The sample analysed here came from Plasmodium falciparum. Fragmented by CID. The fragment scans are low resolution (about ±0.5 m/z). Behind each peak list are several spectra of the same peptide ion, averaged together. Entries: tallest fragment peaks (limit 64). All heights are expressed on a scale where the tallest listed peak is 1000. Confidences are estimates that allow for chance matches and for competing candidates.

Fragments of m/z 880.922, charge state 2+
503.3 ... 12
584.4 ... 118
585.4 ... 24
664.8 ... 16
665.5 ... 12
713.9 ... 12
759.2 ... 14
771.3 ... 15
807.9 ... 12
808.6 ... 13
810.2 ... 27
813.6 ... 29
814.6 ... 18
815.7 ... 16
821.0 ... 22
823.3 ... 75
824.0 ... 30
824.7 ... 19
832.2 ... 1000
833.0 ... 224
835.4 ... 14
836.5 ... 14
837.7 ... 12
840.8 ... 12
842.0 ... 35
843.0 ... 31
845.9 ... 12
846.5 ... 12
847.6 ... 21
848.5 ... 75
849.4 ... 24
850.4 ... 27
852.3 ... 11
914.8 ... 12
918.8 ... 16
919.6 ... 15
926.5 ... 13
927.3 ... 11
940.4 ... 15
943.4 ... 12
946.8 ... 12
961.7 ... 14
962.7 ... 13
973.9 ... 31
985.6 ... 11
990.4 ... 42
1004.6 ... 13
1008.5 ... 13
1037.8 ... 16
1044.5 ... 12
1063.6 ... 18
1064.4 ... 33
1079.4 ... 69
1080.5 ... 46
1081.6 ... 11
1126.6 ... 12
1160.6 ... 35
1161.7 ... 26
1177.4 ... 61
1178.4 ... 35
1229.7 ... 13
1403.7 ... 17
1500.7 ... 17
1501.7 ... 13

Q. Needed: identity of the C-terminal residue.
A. Lysine [K].

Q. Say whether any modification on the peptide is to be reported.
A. Reportable modification: yes; phosphorylation on S5.

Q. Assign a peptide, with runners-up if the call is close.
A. YGNVS(ph)PHINDPLINK, 99%

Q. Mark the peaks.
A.
m/z 832.2: parent-H3PO4^2+
m/z 584.4: y5
m/z 1079.4: b10-H3PO4
m/z 1177.4: b10
m/z 1080.5: b10-H3PO4 13C
m/z 1178.4: b10 13C
m/z 813.6: y7
m/z 850.4: b8-H3PO4
m/z 585.4: y5 13C
m/z 814.6: y7 13C
m/z 1229.7: y11-H3PO4
m/z 503.3: b5-H3PO4